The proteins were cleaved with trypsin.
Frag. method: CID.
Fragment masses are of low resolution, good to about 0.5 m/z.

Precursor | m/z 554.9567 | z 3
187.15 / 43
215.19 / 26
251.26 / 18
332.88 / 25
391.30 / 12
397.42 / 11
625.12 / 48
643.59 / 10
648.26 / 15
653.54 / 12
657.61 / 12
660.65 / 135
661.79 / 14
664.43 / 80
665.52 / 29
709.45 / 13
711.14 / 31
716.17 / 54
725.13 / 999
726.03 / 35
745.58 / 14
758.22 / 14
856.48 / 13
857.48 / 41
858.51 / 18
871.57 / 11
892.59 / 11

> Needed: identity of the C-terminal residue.
Arginine (R)

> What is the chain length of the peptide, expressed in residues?
Residues: 15.

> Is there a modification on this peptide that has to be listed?
No, none to report.

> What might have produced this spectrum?
TIEAEVDLKPGGMFR, firm

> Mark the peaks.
{"187.15": "a2", "215.19": "b2", "332.88": "y6^2+", "625.12": "y11^2+", "660.65": "y12^2+", "664.43": "y6", "665.52": "y6 13C", "725.13": "y13^2+"}

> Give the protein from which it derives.
Activator of Hsp90 ATPase homologue 1/2-like C-terminal domain-containing protein (Bd3671, Q6MH84, Bdellovibrio bacteriovorus), residues 43 to 57.

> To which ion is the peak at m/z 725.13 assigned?
mz=725.13; ion=y13^2+; description=the last 13 residues (EAEVDLKPGGMFR), charge 2+